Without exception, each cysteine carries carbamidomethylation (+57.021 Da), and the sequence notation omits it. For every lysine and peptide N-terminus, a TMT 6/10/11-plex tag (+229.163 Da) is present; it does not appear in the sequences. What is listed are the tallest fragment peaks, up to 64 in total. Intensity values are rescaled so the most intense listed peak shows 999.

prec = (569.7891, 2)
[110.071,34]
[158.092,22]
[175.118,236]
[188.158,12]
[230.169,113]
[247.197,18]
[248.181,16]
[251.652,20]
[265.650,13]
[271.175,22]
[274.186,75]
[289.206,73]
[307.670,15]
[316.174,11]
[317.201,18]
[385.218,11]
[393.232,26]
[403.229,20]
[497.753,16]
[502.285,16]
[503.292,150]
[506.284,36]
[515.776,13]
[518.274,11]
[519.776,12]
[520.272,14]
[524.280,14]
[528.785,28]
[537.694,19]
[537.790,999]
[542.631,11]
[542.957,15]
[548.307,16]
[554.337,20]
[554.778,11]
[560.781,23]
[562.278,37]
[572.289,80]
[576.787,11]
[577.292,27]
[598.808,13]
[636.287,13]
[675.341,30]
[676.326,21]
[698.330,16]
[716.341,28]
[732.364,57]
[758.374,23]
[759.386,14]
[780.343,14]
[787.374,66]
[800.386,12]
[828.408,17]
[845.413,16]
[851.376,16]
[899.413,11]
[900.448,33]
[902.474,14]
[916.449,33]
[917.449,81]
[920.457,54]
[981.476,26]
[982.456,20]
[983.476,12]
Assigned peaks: 175.118 = y_1, 503.292 = y_5, 675.341 = y_7, 317.201 = b_1, 636.287 = b_4, 780.343 = b_6, 851.376 = b_7, 158.092 = y_1-NH3, 271.175 = y_2-NH3, 758.374 = y_8-CH4SO, 572.289 = b_4-CH4SO, 716.341 = b_6-CH4SO, 787.374 = b_7-CH4SO, 289.206 = a_1, 537.790 = p-CH4SO 2+, 560.781 = p-H2O 2+, 230.169 = cleaved tag
Interpretation: SM[+15.9949]GDGSALR
Certainty: confident
Alternatives: none found
Modifications: oxidation on M2; Chemical formula: C42[13C]4H80N13[15N]O17S; Bonds covered: 6 of 8

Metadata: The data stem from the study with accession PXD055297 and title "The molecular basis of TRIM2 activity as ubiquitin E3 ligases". The study's record names Homo sapiens and Mus musculus. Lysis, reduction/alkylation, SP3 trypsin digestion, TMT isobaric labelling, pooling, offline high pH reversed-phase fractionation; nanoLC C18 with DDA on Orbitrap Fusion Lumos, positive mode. Experimental condition: method: TMT isobaric labelling, high pH reversed-phase fractionation, nanoLC-MS/MS DDA; fraction: fraction 7. Proteolysis was carried out with trypsin. Fragmentation used: HCD.